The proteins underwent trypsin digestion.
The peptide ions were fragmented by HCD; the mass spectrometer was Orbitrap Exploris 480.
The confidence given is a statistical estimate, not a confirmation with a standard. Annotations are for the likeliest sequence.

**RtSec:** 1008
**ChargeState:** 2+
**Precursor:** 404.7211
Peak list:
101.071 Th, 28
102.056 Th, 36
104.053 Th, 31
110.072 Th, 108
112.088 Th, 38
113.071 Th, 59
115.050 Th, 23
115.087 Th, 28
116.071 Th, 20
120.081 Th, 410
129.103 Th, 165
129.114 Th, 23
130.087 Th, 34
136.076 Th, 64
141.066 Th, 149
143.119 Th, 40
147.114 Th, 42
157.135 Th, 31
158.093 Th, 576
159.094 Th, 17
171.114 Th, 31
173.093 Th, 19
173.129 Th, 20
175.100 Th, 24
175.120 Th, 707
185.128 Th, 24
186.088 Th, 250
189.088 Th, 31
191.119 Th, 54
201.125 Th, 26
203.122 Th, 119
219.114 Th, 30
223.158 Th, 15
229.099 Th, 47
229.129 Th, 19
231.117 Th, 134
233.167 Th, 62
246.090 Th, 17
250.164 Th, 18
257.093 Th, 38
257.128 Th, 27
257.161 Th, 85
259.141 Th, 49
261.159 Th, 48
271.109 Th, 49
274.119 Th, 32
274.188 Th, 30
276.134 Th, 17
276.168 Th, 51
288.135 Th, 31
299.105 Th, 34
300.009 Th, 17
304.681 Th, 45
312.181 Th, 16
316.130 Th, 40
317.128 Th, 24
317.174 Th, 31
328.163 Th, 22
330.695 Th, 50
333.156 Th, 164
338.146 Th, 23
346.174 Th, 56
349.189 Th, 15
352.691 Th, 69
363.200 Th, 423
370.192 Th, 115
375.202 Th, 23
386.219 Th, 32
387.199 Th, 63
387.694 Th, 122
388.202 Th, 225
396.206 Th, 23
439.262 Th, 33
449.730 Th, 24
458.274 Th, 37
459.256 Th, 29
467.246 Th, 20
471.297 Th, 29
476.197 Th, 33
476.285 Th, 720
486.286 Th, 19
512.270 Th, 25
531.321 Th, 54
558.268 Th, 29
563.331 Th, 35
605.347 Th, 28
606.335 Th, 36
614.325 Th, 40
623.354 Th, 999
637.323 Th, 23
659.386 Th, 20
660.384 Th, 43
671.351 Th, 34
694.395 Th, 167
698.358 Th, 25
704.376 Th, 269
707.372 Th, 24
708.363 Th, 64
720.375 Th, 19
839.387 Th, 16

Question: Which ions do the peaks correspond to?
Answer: 175.120 y1; 276.168 y2; 363.200 y3; 476.285 y4; 623.354 y5; 312.181 y5^2+; 694.395 y6; 186.088 b2; 333.156 b3; 259.141 y2-NH3; 346.174 y3-NH3; 458.274 y4-H2O; 459.256 y4-NH3; 605.347 y5-H2O; 316.130 b3-NH3; 158.093 a2; 396.206 precursor-NH3^2+; 173.129 internal-LS-CO; 189.088 internal-ST; 191.119 internal-AF-CO; 201.125 internal-LS; 219.114 internal-AF; 233.167 internal-FL-CO; 261.159 internal-FL; 112.088 immonium R-NH3; 120.081 immonium F; 129.114 immonium R

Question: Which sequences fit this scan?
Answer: {"NAFLSTR": 0.99}

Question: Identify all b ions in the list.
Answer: b2 and b3.

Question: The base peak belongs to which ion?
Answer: Peak m/z 623.354 -> y5: the last 5 residues (FLSTR), charge 1+.